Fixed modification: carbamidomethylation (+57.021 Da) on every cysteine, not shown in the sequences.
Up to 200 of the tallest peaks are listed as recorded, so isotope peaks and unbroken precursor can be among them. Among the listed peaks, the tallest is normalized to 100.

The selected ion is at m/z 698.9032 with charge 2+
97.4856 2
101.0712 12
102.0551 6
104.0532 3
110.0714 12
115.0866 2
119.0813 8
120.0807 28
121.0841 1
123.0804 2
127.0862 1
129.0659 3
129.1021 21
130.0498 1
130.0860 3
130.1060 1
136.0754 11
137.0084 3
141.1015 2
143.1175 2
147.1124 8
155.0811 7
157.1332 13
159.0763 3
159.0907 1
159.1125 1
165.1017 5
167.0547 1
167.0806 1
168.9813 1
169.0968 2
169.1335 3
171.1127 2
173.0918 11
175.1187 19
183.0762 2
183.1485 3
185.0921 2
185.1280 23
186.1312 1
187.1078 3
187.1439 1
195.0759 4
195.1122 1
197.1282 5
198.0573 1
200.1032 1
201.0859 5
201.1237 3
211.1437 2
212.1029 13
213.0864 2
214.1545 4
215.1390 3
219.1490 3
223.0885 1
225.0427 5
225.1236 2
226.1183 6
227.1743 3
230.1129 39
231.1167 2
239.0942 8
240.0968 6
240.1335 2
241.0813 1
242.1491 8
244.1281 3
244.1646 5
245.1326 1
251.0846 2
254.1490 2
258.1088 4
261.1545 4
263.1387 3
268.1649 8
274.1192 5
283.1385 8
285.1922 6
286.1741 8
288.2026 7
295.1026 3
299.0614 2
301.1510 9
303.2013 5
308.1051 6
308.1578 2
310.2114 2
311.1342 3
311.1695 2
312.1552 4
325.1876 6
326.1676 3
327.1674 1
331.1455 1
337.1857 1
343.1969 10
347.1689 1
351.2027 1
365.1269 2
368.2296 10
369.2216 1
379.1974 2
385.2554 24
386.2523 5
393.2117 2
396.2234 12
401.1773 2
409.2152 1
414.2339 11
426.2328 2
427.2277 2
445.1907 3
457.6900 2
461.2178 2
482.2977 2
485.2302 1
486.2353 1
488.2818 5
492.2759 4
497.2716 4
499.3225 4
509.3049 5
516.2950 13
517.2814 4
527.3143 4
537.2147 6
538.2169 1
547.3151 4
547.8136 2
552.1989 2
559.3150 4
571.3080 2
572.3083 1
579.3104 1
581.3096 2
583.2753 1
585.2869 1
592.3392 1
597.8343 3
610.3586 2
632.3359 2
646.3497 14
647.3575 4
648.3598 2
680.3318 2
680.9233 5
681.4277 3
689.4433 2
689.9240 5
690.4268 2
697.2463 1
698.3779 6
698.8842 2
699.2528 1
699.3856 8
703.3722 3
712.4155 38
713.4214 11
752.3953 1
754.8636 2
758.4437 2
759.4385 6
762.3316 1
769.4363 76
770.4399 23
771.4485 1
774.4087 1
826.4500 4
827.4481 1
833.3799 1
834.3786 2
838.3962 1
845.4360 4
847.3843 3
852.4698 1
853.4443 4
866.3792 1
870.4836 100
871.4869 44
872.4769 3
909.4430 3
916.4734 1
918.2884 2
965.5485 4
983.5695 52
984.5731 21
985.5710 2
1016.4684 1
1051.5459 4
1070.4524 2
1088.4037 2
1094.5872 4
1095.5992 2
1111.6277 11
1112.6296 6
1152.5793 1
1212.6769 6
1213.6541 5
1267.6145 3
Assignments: 175.1187 (y1), 288.2026 (y2), 385.2554 (y3), 516.2950 (y4), 712.4155 (y6), 769.4363 (y7), 870.4836 (y8), 983.5695 (y9), 1111.6277 (y10), 1212.6769 (y11), 185.1280 (b2), 286.1741 (b3), 414.2339 (b4), 527.3143 (b5), 368.2296 (y3-NH3), 852.4698 (y8-H2O), 547.3151 (y10-H2O 2+), 597.8343 (y11-H2O 2+), 268.1649 (b3-H2O), 396.2234 (b4-H2O), 509.3049 (b5-H2O), 610.3586 (b6-H2O), 157.1332 (a2), 499.3225 (a5), 127.0862 (int GP-CO), 155.0811 (int GP), 159.0763 (int TG), 169.1335 (int PV-CO), 173.0918 (int AT), 183.1485 (int PI-CO), 187.1439 (int LT-CO), 197.1282 (int PV), 211.1437 (int PI), 212.1029 (int TQ-H2O), 214.1545 (int QL-CO), 215.1390 (int LT), 230.1129 (int TQ), 231.1167 (int VM), 242.1491 (int QL), 254.1490 (int GPV), 283.1385 (int ATQ-H2O), 301.1510 (int ATQ), 325.1876 (int TQL-H2O), 343.1969 (int TQL), 101.0712 (imm Q), 104.0532 (imm M), 186.1312 (b2 M+1), 547.8136 (y10-H2O 2+ M+1), 713.4214 (y6 M+1), 770.4399 (y7 M+1), 771.4485 (y7 M+2), 871.4869 (y8 M+1), 984.5731 (y9 M+1), 985.5710 (y9 M+2), 1112.6296 (y10 M+1)
Best hit: LATQLTGPVMPIR [near certain, 99%]
Modifications: none
Elemental formula: C62H109N17O17S
Error: +0.7 ppm
Share of listed intensity explained: 61%
Measured neutral mass: 1395.792 Da
Residues the ladder does not order: L1-A2, P8-V9

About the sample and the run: Species listed for the study: Macaca mulatta and Rattus norvegicus. Experimental condition: material: dorsolateral prefrontal cortex; time: 19.5 years of age; age group: aged, low tau phosphorylation; extract: heat-stable fraction, total lysate (unenriched). Digestion: trypsin. Acquired on Q Exactive.